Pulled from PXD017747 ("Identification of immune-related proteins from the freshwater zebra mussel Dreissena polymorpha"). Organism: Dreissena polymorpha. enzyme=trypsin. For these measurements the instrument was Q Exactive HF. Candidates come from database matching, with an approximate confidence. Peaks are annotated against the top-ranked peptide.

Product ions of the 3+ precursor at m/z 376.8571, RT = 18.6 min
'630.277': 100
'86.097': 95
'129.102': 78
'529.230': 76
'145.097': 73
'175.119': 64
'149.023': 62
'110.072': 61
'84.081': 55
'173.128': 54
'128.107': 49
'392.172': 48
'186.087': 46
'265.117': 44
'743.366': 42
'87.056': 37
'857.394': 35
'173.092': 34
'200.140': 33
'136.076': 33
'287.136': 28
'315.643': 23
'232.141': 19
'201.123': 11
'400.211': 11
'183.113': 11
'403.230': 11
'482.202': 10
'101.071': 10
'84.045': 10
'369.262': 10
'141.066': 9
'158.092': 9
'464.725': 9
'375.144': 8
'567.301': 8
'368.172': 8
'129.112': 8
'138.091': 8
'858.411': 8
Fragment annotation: y1 +R at 175.119, y2 +G at 232.141, y3 +C(+57.02) at 392.172, y4 +H at 529.230, y4^2 at 265.117, y5 +T at 630.277, y5^2 at 315.643, y6 +L at 743.366, y8^2 +AN at 464.725, b2 +VT at 201.123, y1-NH3 at 158.092, y3-NH3 at 375.144, b2-H2O at 183.113, a2 at 173.128, int(TA-CO) at 145.097, int(TA) at 173.092, int(AN) at 186.087, int(TAN) at 287.136, imm L/I at 86.097, imm N at 87.056, imm H at 110.072, imm R at 129.112
Shortlist:
  VTANLTHC(+57.02)GR 99%
PTMs: carbamidomethylation on C8; Calculated monoisotopic mass: 1127.5506 Da; Mass error: -1.0 ppm; Observed mass: 1127.549 Da; Stretches of unproven order: V1-T2, A3-N4